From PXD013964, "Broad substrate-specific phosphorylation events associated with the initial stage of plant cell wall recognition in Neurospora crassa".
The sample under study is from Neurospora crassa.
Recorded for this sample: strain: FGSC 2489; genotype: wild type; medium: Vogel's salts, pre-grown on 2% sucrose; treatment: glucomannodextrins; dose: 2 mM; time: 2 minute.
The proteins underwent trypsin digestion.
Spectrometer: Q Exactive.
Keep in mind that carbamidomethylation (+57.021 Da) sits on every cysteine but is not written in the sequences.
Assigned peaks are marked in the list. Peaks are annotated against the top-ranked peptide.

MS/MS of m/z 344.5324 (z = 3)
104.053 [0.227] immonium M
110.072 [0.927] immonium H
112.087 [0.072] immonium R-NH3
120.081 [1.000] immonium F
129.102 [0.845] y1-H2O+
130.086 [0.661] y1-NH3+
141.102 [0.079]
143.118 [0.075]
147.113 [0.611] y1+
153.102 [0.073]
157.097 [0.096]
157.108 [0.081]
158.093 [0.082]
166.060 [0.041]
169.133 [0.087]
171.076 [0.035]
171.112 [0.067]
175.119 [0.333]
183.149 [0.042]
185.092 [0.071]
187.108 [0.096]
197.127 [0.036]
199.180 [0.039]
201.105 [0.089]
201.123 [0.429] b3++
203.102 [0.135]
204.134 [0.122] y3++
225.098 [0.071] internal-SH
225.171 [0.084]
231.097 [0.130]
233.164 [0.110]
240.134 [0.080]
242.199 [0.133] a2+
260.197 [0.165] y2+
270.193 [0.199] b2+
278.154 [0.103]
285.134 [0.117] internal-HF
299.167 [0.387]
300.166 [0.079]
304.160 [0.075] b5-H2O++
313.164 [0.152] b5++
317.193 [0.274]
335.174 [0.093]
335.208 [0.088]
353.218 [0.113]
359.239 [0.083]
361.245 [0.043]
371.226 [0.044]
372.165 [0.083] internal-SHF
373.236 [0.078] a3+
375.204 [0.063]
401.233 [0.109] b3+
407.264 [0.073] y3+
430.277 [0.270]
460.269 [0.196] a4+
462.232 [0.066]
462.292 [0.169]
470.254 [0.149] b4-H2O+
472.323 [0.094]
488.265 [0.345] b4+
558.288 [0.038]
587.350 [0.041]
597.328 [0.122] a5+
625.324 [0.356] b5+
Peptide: RIMSHFLK 0.99
PTMs: none
Formula: C47H78N14O10S
Cleavages seen: 6 of 7
Order not fixed by the main ion series: R1-I2